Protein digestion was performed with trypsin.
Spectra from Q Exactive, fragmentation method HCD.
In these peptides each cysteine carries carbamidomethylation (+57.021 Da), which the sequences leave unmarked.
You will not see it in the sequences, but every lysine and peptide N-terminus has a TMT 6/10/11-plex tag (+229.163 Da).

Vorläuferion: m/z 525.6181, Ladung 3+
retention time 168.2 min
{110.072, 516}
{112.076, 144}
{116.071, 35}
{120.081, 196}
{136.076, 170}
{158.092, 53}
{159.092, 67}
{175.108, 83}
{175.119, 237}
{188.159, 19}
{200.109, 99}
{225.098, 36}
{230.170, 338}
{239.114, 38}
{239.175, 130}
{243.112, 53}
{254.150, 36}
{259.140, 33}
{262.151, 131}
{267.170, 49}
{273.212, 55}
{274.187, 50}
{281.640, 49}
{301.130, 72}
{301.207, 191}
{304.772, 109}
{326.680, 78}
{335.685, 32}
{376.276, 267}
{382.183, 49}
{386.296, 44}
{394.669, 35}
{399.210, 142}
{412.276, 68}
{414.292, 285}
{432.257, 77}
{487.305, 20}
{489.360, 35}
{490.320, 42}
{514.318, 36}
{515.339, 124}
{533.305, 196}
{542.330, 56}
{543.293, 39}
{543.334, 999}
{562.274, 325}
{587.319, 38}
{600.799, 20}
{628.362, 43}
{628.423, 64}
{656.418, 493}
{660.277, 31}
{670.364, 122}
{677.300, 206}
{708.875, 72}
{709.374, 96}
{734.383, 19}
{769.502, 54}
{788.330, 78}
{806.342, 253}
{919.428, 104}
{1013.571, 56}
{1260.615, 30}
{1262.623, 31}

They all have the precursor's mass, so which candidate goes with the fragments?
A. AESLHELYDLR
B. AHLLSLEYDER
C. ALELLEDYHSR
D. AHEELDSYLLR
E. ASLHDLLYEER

Choose C, ALELLEDYHSR. In terms of matched b and y ions, the counts are 2 for A, 2 for B, 15 for C, 2 for D and 2 for E.

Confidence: 0.99
Explained peaks: 110.072 is immonium H, 136.076 is immonium Y, 158.092 is y1-NH3, 175.119 is y1, 200.109 is y3++, 225.098 is HS internal, 230.170 is cleaved tag, 262.151 is y2, 273.212 is a1, 281.640 is y4++, 301.130 is YH internal, 301.207 is b1, 382.183 is y3-NH3, 386.296 is a2, 394.669 is y6-H2O++, 399.210 is y3, 414.292 is b2, 515.339 is a3, 543.334 is b3, 562.274 is y4, 628.423 is a4, 656.418 is b4, 660.277 is y5-NH3, 677.300 is y5, 769.502 is b5, 788.330 is y6-H2O, 806.342 is y6, 919.428 is y7, 1013.571 is b7